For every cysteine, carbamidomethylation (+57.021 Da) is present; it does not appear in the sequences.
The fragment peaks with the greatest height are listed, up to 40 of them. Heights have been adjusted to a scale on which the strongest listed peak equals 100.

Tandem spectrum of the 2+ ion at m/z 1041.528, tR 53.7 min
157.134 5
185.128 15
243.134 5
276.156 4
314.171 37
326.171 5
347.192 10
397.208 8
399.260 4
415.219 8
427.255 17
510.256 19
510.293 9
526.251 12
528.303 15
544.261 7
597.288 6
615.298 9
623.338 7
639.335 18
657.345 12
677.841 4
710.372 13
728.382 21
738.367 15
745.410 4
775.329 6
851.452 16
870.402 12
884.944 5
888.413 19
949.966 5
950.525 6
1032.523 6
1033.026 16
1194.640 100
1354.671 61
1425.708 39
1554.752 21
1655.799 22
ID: ALELTEACPFVIDIYAEK
Confidence in the match: 99%
Not ruled out: none in contention
Mods: only the fixed ones
Elemental formula: C95H148N20O30S
Calculated monoisotopic mass: 2081.0391 Da
Share of listed intensity explained: 88%
Measured neutral mass: 2081.041 Da
Order not fixed by the main ion series: A1-L2, P9-F10, E17-K18
Assignments: y10 (1194.640), y11 (1354.671), y12 (1425.708), b3 (314.171), y14 (1655.799), b7 (728.382), y13 (1554.752), b8 (888.413), y4 (510.256), b6-H2O (639.335), b4 (427.255), y7 (851.452), y6 (738.367), b2 (185.128), b5 (528.303), b7-H2O (710.372), b6 (657.345), b8-H2O (870.402), y3 (347.192), b5-H2O (510.293), int LTEA (415.219), y5 (623.338), prec-H2O²⁺ (1032.523), y8 (950.525), a2 (157.134), y15²⁺ (884.944), int LE (243.134), y2 (276.156), a4 (399.260), y11²⁺ (677.841)

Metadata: These are HCD spectra. Sample: chemically synthesised peptides.